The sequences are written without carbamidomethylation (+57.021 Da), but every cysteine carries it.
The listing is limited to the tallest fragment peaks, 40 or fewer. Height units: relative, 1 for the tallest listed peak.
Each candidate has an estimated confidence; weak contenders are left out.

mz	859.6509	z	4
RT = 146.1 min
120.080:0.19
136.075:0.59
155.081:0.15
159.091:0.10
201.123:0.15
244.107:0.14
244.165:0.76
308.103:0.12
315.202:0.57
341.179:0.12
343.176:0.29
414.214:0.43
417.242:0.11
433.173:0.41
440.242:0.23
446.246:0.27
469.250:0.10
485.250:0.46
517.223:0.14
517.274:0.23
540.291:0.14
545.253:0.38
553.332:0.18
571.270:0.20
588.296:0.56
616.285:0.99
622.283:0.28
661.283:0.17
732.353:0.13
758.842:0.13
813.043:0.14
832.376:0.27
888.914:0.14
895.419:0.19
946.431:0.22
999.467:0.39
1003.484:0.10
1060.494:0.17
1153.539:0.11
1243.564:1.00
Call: SPGVVISDDEPGYDLDLFCIPNHYAEDLER
Estimated probability: 0.90
Mods: only the fixed ones | Chemical formula: C151H223N37O53S | Explained intensity: 49% | Bonds covered: 14 of 29 | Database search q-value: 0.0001 | From protein: Hypoxanthine-guanine phosphoribosyltransferase (HPRT1, P00492) | Protein positions: 5-34 | Residues whose order the peaks leave open: S1-V4, S7-E10, P11-G12, D14-L15, C19-I20, P21-H23, A25-D27, L28-R30
Fragment ions: 1243.564 [y10]; 136.075 [immonium Y]; 433.173 [internal PGYD]; 999.467 [b10]; 622.283 [y10^2]; 832.376 [y13^2]; 440.242 [b5]; 946.431 [y15^2]; 895.419 [y7]; 120.080 [immonium F]; 553.332 [b6]; 1060.494 [y17^2]; 661.283 [internal PGYDLD]; 155.081 [internal PG]; 201.123 [internal IS]; 888.914 [y14^2]; 813.043 [y20^3]; 732.353 [y6]; 758.842 [y12^2]; 341.179 [b4]; 308.103 [internal FC]; 1153.539 [b12]; 417.242 [y3]

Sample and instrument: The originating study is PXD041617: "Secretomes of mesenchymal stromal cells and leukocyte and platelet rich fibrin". The biological material was derived from Homo sapiens. Recorded for this sample: material: L-PRF conditioned medium; extract: conditioned medium, 3 kDa ultrafiltration. For digestion, trypsin was used. Peptides were fragmented with HCD and the spectra were recorded on LTQ Orbitrap Elite.